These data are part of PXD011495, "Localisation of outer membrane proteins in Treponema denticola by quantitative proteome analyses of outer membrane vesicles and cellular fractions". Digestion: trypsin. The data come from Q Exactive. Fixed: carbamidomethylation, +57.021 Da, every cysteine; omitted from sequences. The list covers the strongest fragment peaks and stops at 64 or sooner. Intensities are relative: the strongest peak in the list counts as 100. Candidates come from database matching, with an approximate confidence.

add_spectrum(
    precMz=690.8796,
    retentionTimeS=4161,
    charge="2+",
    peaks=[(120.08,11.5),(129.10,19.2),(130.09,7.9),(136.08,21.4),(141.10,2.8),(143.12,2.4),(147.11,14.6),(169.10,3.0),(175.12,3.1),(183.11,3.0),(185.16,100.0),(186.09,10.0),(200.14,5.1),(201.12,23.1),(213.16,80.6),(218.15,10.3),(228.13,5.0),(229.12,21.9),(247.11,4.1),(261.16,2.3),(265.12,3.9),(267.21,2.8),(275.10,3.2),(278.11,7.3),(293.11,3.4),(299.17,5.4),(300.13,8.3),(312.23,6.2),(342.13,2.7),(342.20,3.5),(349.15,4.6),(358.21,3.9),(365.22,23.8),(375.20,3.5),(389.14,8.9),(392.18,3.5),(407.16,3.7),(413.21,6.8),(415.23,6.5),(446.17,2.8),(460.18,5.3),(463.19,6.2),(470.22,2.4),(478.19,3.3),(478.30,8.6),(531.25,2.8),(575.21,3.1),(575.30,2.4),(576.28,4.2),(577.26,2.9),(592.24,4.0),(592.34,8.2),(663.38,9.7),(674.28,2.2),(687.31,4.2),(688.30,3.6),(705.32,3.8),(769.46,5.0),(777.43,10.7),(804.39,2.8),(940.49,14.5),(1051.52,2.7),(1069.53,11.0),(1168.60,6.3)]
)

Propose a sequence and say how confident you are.
VLVEYNANIFAK
Estimated confidence: 0.99

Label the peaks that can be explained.
ion	m/z
immonium F	120.08
y1-H2O	129.10
y1-NH3	130.09
immonium Y	136.08
y1	147.11
a2	185.16
int NA	186.09
y2-H2O	200.14
y2-NH3	201.12
b2	213.16
y2	218.15
int NI	228.13
int VE	229.12
int IF	261.16
int EY-CO	265.12
int EY-H2O	275.10
int YN	278.11
int EY	293.11
int ANI	299.17
int NAN	300.13
b3	312.23
int LVE	342.20
int YNA	349.15
y3	365.22
int NIF	375.20
int EYN-H2O	389.14
int VEY	392.18
int EYN	407.16
int NANI	413.21
int YNAN	463.19
int EYNA	478.19
y4	478.30
y5	592.34
y6	663.38
y7	777.43
y8	940.49
y9-H2O	1051.52
y9	1069.53
y10	1168.60

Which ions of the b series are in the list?
b2 and b3.

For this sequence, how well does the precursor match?
The error is -0.2 ppm relative to the theoretical m/z of 690.8797.